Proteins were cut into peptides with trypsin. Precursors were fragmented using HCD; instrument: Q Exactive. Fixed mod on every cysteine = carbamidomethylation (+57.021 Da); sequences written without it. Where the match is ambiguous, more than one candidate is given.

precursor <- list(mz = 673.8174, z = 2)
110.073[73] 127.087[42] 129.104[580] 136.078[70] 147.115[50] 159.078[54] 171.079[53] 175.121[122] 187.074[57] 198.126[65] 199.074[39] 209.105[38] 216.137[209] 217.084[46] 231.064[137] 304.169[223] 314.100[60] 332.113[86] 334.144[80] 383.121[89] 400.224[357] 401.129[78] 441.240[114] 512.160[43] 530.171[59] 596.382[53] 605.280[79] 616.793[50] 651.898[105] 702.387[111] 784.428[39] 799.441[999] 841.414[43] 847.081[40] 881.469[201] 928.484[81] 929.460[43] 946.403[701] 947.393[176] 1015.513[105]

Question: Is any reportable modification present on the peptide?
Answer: Negative.

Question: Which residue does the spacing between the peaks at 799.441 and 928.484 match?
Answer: The observed gap, 129.043, agrees with the residue mass of glutamate (E), 129.043.

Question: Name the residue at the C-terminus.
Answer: R, arginine.

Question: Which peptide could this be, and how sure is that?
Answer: DDTSEPPTETVR
Estimated probability: 0.99

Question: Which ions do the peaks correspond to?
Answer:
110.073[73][?] 127.087[42][?] 129.104[580][?] 136.078[70][?] 147.115[50][?] 159.078[54][?] 171.079[53][?] 175.121[122][y1] 187.074[57][?] 198.126[65][?] 199.074[39][?] 209.105[38][?] 216.137[209][?] 217.084[46][?] 231.064[137][b2] 304.169[223][?] 314.100[60][b3-H2O] 332.113[86][b3] 334.144[80][?] 383.121[89][?] 400.224[357][y7++] 401.129[78][?] 441.240[114][?] 512.160[43][?] 530.171[59][?] 596.382[53][?] 605.280[79][?] 616.793[50][?] 651.898[105][?] 702.387[111][y6] 784.428[39][?] 799.441[999][y7] 841.414[43][?] 847.081[40][?] 881.469[201][?] 928.484[81][y8] 929.460[43][?] 946.403[701][?] 947.393[176][?] 1015.513[105][y9]

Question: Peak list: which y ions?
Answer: y1, y6, y7, y8 and y9.

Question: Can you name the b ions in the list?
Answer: b2 and b3.

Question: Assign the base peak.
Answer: The m/z 799.441 peak is y7, meaning the last 7 residues (PPTETVR), charge 1+.